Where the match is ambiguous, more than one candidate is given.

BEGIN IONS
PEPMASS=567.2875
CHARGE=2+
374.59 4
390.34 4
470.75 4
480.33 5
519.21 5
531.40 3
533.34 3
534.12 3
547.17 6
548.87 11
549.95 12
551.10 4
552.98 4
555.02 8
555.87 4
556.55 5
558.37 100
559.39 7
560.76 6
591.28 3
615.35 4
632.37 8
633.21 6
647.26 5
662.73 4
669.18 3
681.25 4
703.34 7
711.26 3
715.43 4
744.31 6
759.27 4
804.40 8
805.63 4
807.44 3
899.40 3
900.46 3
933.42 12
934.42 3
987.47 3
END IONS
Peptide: SLETALENEK (near certain, 99%)
Modifications: none | Elemental formula: C47H80N12O20 | Calculated mass: 1132.5612 Da | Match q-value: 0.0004 | Taxon: Ceratopteris richardii | Observed mass: 1132.560 Da | Order not fixed by the main ion series: S1-L2, N8-E9
Ions assigned:
y4: 519.21
y5: 632.37
y6: 703.34
y7: 804.40
y8: 933.42
b6: 615.35
b7: 744.31
b9: 987.47
precursor-H2O++: 558.37
y8 isotope: 934.42

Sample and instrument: The sample comes from Ceratopteris richardii. The sample: run type: fraction series; material: frond extract; extract: native extract, size exclusion chromatography. Digestion: trypsin. The experiment used Orbitrap Fusion as its mass spectrometer. Fragments were measured at unit resolution, so match them within 0.5 m/z.